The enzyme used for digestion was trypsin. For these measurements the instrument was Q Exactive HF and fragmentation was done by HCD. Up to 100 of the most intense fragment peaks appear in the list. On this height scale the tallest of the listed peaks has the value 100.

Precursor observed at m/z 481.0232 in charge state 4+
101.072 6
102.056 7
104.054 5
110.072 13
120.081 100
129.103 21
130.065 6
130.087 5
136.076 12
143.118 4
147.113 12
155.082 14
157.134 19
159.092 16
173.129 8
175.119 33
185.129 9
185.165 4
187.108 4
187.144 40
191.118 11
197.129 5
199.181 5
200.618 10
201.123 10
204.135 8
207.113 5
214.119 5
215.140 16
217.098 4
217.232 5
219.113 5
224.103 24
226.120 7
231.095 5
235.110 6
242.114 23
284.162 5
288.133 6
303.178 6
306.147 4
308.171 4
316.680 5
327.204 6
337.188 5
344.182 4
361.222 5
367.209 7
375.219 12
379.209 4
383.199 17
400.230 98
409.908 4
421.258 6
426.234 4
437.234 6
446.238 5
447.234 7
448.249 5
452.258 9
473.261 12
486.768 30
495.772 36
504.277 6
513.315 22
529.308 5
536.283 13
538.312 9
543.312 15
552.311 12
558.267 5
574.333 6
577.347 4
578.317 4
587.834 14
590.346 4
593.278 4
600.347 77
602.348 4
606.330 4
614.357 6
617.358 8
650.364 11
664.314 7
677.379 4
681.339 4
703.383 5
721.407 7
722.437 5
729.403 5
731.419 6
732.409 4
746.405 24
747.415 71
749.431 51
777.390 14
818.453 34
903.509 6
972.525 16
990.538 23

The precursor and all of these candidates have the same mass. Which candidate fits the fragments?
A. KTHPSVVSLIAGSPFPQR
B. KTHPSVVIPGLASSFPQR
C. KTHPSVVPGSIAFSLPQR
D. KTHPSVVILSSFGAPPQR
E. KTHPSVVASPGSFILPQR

Candidate C: KTHPSVVPGSIAFSLPQR.

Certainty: 99%
Annotation:
  101.072 immonium Q
  110.072 immonium H
  120.081 immonium F
  155.082 PG internal
  157.134 IA-CO internal
  173.129 SI-CO internal
  175.119 y1
  185.129 IA internal
  187.108 SV internal
  191.118 AF-CO internal
  197.129 VP internal
  200.618 y3^2+
  201.123 SI internal
  207.113 FS-CO internal
  217.098 FS-H2O internal
  219.113 AF internal
  224.103 PGS-H2O internal
  226.120 PQ internal
  235.110 FS internal
  242.114 PGS internal
  284.162 PSV internal
  288.133 AFS-H2O internal
  303.178 y2
  306.147 AFS internal
  316.680 b6-H2O^2+
  367.209 b3
  375.219 b7^2+
  400.230 y3
  426.234 SLPQ internal
  447.234 b4-NH3
  452.258 b9^2+
  486.768 b10-H2O^2+
  495.772 b10^2+
  513.315 y4
  543.312 b11-H2O^2+
  552.311 b11^2+
  578.317 y11-NH3^2+
  587.834 b12^2+
  600.347 y5
  650.364 b6
  677.379 y13-NH3^2+
  729.403 y14^2+
  731.419 b7-H2O
  732.409 b7-NH3
  747.415 y6
  749.431 b7
  818.453 y7
  903.509 b9
  972.525 b10-H2O
  990.538 b10